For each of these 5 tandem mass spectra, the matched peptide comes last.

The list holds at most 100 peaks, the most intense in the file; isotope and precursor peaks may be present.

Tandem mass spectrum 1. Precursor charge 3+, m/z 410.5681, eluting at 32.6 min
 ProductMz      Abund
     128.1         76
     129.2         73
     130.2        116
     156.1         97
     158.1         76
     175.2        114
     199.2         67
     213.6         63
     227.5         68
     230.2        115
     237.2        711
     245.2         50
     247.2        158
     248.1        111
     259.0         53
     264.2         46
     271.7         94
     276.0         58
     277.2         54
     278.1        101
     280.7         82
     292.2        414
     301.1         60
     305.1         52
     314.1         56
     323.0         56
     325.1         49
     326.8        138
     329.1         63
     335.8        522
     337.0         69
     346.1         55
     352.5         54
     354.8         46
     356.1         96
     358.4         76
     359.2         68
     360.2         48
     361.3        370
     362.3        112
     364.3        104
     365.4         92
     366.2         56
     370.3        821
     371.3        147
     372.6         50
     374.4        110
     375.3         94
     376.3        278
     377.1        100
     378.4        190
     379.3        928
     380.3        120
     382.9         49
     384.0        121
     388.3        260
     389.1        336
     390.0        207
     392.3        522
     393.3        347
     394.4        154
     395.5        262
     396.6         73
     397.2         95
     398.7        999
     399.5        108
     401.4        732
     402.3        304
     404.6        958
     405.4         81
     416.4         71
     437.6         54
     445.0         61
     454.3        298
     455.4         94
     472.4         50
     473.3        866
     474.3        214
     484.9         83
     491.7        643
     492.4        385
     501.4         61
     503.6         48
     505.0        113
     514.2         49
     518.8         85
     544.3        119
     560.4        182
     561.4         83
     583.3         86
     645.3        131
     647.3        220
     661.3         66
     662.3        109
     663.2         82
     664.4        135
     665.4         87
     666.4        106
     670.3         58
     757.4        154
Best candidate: [+229.1629]-SHESSPK[+229.1629]
Estimated probability: 0.98
Peak assignments: 404.6 is precursor-H2O^3, 379.3 is b5^2, 473.3 is y2, 370.3 is b5-H2O^2, 237.2 is y2^2, 335.8 is b4^2, 292.2 is b3^2, 389.1 is y5^2, 454.3 is b2, 376.3 is y1, 647.3 is y4, 474.3 is y2+i, 560.4 is y3, 757.4 is b5, 326.8 is b4-H2O^2, 377.1 is y1+i, 455.4 is b2+i, 583.3 is b3, 561.4 is y3+i, 280.7 is y3^2, 670.3 is b4

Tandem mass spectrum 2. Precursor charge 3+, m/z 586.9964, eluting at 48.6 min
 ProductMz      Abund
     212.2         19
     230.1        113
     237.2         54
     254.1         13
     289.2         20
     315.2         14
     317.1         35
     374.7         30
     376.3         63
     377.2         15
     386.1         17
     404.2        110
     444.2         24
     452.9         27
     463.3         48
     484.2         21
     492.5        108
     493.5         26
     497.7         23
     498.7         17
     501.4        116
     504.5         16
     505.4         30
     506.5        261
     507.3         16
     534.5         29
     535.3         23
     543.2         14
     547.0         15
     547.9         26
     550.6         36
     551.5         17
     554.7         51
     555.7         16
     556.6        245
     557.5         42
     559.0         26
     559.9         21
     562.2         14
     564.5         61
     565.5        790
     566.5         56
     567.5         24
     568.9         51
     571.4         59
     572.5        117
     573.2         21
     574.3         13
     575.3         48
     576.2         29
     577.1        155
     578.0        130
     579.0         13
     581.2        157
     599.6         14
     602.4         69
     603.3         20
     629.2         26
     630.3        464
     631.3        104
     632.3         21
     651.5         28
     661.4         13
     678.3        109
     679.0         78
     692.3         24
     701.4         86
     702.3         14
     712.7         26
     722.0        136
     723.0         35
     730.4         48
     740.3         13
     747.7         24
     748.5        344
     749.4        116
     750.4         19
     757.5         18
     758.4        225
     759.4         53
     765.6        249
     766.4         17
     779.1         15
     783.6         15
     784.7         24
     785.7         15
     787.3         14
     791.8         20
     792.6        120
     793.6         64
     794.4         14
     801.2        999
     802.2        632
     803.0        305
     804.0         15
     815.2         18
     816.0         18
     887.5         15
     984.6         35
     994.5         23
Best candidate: [+229.1629]-SSPEQPRPSTSK[+229.1629]
Estimated probability: 0.99
Peak assignments: 565.5 is y8^2, 630.3 is b4, 748.5 is y5, 506.5 is b7^2, 758.4 is b5, 581.2 is precursor-H2O^3, 722.0 is y11^2, 501.4 is y7^2 or b3, 749.4 is y5+i, 404.2 is b2, 678.3 is y10^2, 492.5 is y7-H2O^2, 631.3 is b4+i, 602.4 is a4, 564.5 is y3, 759.4 is b5+i, 463.3 is y2, 317.1 is b1, 651.5 is y4, 692.3 is b11^2, 994.5 is b7-NH3

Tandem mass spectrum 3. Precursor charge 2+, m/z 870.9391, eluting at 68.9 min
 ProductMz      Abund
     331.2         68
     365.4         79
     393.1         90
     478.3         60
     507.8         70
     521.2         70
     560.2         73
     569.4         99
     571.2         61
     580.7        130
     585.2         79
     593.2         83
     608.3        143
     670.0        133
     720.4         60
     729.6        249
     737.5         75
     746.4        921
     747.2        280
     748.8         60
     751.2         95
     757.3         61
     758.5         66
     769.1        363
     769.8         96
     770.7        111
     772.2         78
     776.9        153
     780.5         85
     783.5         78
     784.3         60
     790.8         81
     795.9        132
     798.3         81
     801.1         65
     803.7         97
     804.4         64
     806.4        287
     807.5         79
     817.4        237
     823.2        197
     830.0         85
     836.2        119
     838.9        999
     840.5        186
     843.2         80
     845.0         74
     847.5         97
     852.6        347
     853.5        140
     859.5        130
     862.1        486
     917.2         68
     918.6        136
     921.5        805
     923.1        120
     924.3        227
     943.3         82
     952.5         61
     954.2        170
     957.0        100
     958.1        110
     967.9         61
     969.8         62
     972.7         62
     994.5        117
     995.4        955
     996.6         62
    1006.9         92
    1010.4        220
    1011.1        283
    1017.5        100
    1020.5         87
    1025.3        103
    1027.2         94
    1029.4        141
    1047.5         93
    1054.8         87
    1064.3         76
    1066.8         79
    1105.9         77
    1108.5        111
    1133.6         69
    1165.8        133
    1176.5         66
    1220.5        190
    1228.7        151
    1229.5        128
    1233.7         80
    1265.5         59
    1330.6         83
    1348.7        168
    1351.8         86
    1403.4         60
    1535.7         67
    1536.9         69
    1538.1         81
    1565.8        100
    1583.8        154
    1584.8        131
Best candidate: [+229.1629]-YQSSQGDIGVSQSR
Estimated probability: 0.99
Peak assignments: 995.4 is b7, 746.4 is y7, 862.1 is precursor-H2O^2, 806.4 is b5-NH3, 747.2 is y7+i, 1220.5 is y12, 1348.7 is y13, 608.3 is b3, 918.6 is y9, 1108.5 is b8, 393.1 is b1, 1330.6 is y13-H2O, 807.5 is b5-NH3+i, 521.2 is b2, 1133.6 is y11, 996.6 is b7+i

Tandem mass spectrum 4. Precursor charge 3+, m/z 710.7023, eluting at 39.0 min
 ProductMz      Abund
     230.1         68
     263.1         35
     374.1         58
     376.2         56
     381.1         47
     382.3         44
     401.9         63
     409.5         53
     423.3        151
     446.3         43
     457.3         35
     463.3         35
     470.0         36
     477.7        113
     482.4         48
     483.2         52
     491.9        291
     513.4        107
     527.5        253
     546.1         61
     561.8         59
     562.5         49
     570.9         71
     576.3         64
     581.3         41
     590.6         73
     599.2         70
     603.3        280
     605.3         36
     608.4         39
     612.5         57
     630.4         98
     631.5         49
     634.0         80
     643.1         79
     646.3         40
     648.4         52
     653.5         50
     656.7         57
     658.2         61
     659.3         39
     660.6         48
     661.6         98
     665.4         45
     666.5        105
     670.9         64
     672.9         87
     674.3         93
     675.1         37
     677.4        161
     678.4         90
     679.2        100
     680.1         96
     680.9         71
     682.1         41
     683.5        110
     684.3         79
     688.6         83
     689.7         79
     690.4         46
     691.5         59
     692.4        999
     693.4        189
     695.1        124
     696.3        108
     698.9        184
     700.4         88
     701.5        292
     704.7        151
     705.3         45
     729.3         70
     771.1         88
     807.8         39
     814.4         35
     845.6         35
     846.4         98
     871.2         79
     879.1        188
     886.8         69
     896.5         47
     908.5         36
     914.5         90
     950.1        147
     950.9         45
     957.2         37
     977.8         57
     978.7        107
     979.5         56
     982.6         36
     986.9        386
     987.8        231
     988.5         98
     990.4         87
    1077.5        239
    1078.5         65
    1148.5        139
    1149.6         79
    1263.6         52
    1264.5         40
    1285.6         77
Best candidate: [+229.1629]-EK[+229.1629]EHASGSGAQSEAAGR
Estimated probability: 0.99
Peak assignments: 491.9 is b4^2, 527.5 is b5^2, 1077.5 is y12, 879.1 is b13^2, 704.7 is precursor-H2O^3, 950.1 is b15^2, 1148.5 is y13, 978.7 is b16^2, 846.4 is y9, 914.5 is b14^2, 771.1 is b11^2, 700.4 is y7-H2O, 990.4 is y11, 688.6 is a2, 1149.6 is y13+i, 1285.6 is y14, 1078.5 is y12+i, 374.1 is y4, 982.6 is b4, 845.6 is b3

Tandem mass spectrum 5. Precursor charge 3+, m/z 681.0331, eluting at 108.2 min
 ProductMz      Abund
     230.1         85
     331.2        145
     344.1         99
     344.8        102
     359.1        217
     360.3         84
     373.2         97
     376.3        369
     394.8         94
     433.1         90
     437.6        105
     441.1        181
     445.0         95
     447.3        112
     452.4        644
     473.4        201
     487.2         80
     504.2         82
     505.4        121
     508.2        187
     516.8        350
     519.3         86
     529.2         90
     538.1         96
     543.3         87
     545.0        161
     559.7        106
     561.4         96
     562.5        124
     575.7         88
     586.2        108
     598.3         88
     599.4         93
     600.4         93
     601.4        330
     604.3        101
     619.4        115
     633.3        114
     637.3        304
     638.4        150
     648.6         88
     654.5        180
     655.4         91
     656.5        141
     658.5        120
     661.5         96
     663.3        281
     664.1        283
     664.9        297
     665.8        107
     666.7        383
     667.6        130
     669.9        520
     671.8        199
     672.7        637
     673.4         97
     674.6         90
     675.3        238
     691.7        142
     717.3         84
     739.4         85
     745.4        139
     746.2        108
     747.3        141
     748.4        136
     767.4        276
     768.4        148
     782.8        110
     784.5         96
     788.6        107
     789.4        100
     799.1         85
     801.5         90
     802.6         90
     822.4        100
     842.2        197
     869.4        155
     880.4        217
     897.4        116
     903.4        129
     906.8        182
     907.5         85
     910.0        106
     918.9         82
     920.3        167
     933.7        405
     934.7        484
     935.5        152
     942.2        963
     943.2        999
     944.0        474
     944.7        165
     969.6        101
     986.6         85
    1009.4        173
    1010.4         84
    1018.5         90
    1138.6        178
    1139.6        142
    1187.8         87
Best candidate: [+229.1629]-ESTGYLEELEK[+229.1629]ER
Estimated probability: 0.99
Peak assignments: 452.4 is y5^2, 933.7 is b12^2, 516.8 is y6^2, 767.4 is b5, 675.3 is precursor-H2O^3, 880.4 is b6, 359.1 is b1, 842.2 is y12^2, 1138.6 is b8, 1009.4 is b7, 869.4 is b11^2, 768.4 is b5+i, 331.2 is a1 or y3^2, 1139.6 is b8+i, 903.4 is y5, 505.4 is b7^2, 604.3 is b4, 661.5 is y3, 519.3 is a3, 1010.4 is b7+i

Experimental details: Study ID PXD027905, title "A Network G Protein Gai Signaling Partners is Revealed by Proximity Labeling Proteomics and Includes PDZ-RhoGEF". This one is from Homo sapiens. Protease used: trypsin. The spectra come from Orbitrap Fusion, and fragmentation was by CID. The fragment scans are low resolution (about ±0.5 m/z).